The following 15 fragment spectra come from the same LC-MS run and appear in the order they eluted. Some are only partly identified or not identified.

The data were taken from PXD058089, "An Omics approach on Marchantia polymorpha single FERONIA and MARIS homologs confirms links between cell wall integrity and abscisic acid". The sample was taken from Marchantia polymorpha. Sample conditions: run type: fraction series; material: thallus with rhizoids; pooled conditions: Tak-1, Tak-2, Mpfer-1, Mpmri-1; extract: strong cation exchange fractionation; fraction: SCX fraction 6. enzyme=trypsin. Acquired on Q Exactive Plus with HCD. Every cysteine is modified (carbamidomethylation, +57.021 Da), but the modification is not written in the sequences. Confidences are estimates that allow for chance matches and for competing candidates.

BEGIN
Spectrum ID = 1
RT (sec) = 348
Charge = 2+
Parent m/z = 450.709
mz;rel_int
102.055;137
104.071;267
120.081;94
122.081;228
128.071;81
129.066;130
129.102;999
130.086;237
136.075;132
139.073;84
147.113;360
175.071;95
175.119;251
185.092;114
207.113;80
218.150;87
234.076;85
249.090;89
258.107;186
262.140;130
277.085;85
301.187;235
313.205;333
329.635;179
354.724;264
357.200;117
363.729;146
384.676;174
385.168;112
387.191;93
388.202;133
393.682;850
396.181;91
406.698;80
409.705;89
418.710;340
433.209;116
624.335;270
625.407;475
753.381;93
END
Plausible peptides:
1) M[Oxidation]ESFKDK 0.70
Observed mass: 899.403 Da
Assignments: 147.113 y1; 262.140 y2; 624.335 y5; 753.381 y6; 277.085 b2; 129.102 y1-H2O; 130.086 y1-NH3; 249.090 a2; 418.710 p-CH4SO²⁺; 102.055 E immonium; 120.081 F immonium

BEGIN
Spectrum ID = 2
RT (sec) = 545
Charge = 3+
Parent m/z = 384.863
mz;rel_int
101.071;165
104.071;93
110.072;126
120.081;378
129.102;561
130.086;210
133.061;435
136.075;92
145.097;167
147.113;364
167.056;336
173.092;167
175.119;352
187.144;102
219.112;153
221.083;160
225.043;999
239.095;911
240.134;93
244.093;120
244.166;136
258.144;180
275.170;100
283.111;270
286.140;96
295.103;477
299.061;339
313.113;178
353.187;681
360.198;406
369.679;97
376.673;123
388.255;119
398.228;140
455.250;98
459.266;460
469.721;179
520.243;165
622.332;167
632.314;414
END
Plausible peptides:
1) DQNGNHVIQK 0.90
Chemical formula: C47H77N17O17 | Intensity explained: 21% | Observed mass: 1151.567 Da
Assignments: 147.113 y1; 275.170 y2; 388.255 y3; 244.166 y4²⁺; 398.228 y7²⁺; 455.250 y8²⁺; 244.093 b2; 129.102 y1-H2O; 130.086 y1-NH3; 258.144 y2-NH3; 101.071 Q immonium; 110.072 H immonium

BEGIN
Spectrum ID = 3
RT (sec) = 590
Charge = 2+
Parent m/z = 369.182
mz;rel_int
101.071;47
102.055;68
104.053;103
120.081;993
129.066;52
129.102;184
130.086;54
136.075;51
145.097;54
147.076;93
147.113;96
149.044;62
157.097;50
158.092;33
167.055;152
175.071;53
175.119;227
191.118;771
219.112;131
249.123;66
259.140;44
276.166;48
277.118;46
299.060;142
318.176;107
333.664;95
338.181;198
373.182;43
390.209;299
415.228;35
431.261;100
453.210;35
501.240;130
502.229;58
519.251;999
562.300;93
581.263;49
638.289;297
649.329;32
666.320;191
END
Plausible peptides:
1) FAEAGSR 0.45
Observed mass: 736.349 Da
Assignments: 175.119 y1; 390.209 y4; 519.251 y5; 219.112 b2; 158.092 y1-NH3; 373.182 y4-NH3; 501.240 y5-H2O; 502.229 y5-NH3; 191.118 a2; 101.071 internal-AG-CO; 129.066 internal-AG; 102.055 E immonium; 120.081 F immonium

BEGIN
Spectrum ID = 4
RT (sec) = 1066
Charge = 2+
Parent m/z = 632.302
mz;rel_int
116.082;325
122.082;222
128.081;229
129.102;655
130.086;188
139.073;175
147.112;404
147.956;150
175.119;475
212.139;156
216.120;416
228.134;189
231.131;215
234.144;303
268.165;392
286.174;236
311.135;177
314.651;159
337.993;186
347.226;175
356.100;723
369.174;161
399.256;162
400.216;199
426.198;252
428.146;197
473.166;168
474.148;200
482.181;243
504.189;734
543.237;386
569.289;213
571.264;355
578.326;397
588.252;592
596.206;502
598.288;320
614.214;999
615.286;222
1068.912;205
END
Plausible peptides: no reliable match
Observed mass: 1262.589 Da

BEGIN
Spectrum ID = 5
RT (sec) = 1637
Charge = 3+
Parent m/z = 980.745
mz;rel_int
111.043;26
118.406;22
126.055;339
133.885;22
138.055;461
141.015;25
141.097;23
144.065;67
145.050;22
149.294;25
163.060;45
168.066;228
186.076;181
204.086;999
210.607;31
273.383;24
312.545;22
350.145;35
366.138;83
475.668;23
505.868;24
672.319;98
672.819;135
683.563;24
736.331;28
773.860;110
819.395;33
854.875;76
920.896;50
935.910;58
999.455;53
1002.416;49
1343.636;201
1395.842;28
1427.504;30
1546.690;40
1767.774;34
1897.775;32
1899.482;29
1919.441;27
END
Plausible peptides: no peptide assigned
Observed mass: 2939.213 Da

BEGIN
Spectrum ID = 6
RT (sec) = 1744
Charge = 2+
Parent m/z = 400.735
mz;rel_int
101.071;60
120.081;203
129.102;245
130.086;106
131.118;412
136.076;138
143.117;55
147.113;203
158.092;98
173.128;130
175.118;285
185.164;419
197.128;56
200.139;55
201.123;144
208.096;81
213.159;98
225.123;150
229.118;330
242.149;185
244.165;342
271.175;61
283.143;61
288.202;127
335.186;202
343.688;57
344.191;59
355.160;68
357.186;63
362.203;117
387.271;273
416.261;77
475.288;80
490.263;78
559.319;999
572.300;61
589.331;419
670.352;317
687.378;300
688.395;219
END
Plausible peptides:
1) LQGDVIR 0.80
Observed mass: 799.455 Da
Assignments: 175.118 y1; 288.202 y2; 387.271 y3; 559.319 y5; 687.378 y6; 344.191 y6²⁺; 242.149 b2; 158.092 y1-NH3; 670.352 y6-NH3; 335.186 y6-H2O²⁺; 225.123 b2-NH3; 271.175 a3; 101.071 Q immonium
Probably mixed in: IVNLGSAK/2 at m/z 401.25, with 147.113 y1; 213.159 b2; 362.203 y4; 475.288 y5; 589.331 y6; 688.395 y7

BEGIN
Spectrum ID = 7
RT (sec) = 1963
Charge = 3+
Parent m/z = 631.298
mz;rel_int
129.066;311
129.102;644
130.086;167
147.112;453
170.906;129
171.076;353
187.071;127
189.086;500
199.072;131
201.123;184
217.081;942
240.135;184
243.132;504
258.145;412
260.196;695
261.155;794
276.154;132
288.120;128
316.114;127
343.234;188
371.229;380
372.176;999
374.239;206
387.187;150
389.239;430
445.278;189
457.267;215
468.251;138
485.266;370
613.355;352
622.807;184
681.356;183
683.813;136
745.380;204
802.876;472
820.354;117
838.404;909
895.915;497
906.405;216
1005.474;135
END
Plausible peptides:
1) TDADEVQKVEEKDEEK 0.99
Chemical formula: C77H126N20O35 | Intensity explained: 48% | Source protein: GST N-terminal domain-containing protein (Mp_6g02770, A0AAF6BMW2) | Protein's organism: Marchantia polymorpha | Observed mass: 1890.872 Da
Assignments: 147.112 y1; 276.154 y2; 906.405 y7; 1005.474 y8; 745.380 y12²⁺; 802.876 y13²⁺; 838.404 y14²⁺; 895.915 y15²⁺; 217.081 b2; 288.120 b3; 129.102 y1-H2O; 130.086 y1-NH3; 258.145 y2-H2O; 387.187 y3-H2O; 622.807 y10-NH3²⁺; 199.072 b2-H2O; 189.086 a2; 187.071 internal-DA; 316.114 internal-ADE

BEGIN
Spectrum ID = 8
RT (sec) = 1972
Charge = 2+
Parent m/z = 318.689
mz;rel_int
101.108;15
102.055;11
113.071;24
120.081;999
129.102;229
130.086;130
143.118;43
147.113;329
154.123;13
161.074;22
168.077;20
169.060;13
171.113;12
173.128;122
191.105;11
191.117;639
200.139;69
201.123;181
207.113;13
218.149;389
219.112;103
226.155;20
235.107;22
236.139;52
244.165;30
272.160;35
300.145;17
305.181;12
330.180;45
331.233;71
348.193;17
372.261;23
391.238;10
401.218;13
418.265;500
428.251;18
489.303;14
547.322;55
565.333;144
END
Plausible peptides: not identified
Observed mass: 635.363 Da

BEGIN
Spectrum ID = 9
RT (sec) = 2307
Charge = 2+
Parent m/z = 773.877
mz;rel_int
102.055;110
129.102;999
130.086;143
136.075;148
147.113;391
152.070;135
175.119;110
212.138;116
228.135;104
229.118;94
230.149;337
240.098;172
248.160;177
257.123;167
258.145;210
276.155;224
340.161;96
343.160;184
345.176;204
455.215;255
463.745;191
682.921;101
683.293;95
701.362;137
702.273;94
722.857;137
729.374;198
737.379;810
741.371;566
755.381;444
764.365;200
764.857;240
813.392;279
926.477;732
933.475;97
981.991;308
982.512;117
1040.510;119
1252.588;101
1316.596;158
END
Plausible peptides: none found
Observed mass: 1545.739 Da

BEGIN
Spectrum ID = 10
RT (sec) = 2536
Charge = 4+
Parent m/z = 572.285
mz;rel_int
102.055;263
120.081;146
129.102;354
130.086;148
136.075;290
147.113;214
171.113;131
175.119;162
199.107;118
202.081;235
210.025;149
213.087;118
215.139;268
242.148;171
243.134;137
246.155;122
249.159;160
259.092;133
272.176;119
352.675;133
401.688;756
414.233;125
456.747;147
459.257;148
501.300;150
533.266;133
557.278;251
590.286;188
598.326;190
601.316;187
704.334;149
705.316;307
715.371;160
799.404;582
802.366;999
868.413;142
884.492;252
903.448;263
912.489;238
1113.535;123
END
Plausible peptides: no peptide assigned
Observed mass: 2285.111 Da

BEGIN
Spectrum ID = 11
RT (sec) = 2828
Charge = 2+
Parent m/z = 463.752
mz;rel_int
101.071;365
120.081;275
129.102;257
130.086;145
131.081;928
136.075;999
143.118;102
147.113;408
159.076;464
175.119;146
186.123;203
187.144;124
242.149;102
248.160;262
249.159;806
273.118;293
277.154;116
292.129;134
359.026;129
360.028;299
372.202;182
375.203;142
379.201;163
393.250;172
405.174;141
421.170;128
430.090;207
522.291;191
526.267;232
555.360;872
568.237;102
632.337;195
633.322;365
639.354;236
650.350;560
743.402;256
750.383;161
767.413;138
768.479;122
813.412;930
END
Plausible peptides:
1) IYQEFVK 0.90
Chemical formula: C45H67N9O12 | Intensity explained: 52% | Observed mass: 925.489 Da
Assignments: 147.113 y1; 393.250 y3; 522.291 y4; 650.350 y5; 813.412 y6; 277.154 b2; 129.102 y1-H2O; 130.086 y1-NH3; 632.337 y5-H2O; 633.322 y5-NH3; 249.159 a2; 292.129 internal-YQ; 405.174 internal-QEF; 421.170 internal-YQE; 568.237 internal-YQEF; 101.071 Q immonium; 120.081 F immonium; 136.075 Y immonium

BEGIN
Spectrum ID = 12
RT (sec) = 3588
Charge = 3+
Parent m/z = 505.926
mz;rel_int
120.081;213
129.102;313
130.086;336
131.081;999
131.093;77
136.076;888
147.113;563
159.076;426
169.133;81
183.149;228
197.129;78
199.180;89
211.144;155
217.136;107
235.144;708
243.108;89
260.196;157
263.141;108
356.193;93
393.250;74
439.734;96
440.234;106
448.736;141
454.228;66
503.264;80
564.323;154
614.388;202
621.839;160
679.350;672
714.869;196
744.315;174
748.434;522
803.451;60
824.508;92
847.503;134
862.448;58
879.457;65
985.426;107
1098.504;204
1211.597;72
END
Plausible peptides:
1) SADDLERDPSGLIK 0.99
Chemical formula: C63H106N18O25 | Intensity explained: 46% | Source protein: Methyltransferase type 11 domain-containing protein (Mp_4g15090, A0AAF6BA30) | Protein's organism: Marchantia polymorpha | Observed mass: 1514.756 Da
Assignments: 147.113 y1; 260.196 y2; 614.388 y6; 564.323 y10²⁺; 621.839 y11²⁺; 679.350 y12²⁺; 714.869 y13²⁺; 159.076 b2; 129.102 y1-H2O; 130.086 y1-NH3; 131.081 a2

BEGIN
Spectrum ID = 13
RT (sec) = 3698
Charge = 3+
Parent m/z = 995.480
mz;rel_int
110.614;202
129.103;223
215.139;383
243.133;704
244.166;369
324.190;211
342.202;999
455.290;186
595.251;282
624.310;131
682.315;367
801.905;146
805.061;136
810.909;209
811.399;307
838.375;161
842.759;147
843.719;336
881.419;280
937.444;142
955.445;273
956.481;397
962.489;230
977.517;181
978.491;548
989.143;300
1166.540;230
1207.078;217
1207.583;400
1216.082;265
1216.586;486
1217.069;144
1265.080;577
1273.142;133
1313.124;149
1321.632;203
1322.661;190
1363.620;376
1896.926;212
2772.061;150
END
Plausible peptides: unidentified
Observed mass: 2983.418 Da

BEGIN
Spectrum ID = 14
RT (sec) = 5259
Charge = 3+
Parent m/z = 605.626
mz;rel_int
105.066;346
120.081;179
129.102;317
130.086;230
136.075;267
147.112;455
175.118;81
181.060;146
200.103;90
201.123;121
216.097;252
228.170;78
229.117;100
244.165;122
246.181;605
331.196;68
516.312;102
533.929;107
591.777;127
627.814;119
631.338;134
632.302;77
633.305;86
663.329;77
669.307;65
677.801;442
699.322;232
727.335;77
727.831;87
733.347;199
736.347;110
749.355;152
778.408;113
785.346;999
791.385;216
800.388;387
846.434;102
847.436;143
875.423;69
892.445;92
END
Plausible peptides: no reliable match
Observed mass: 1813.856 Da

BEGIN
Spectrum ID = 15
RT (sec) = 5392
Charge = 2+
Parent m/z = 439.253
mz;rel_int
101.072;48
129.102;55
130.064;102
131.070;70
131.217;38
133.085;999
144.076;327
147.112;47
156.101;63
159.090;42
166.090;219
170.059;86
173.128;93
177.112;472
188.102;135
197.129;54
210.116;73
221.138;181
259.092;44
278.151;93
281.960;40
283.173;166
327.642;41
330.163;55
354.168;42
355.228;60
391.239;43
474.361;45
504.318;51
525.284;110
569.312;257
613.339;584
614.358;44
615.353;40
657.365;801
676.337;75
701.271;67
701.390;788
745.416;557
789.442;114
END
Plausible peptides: unassigned
Observed mass: 876.491 Da